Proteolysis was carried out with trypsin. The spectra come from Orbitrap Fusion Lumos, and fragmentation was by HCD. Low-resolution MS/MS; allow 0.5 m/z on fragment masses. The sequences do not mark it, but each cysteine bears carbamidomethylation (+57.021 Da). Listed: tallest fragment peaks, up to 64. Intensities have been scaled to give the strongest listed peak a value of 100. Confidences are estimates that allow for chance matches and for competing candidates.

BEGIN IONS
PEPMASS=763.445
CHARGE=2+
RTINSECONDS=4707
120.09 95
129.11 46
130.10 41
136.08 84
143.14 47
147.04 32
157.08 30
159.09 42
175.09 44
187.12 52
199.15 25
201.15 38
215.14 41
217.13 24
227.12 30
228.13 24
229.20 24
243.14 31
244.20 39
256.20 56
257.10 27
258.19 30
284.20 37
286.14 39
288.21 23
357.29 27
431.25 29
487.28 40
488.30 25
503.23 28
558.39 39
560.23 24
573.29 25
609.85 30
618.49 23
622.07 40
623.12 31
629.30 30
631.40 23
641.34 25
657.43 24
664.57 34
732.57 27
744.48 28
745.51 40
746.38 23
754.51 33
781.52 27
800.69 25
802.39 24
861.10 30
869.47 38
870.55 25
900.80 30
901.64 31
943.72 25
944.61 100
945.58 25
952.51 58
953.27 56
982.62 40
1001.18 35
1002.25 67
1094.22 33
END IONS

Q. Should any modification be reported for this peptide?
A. The answer is no.

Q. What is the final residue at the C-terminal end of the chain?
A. The residue is lysine (K).

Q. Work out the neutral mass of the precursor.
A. Computed: 1524.875 Da. Method: (m/z − 1.00728) × 2.

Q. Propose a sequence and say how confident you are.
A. ITSEILDIVANLPK
Assignment confidence: 99%

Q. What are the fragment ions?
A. 147.04 is y1 | 244.20 is y2 | 357.29 is y3 | 641.34 is y6 | 869.47 is y8 | 982.62 is y9 | 215.14 is b2 | 431.25 is b4 | 657.43 is b6 | 129.11 is y1-H2O | 227.12 is y2-NH3 | 284.20 is b3-H2O | 187.12 is a2 | 870.55 is y8 isotope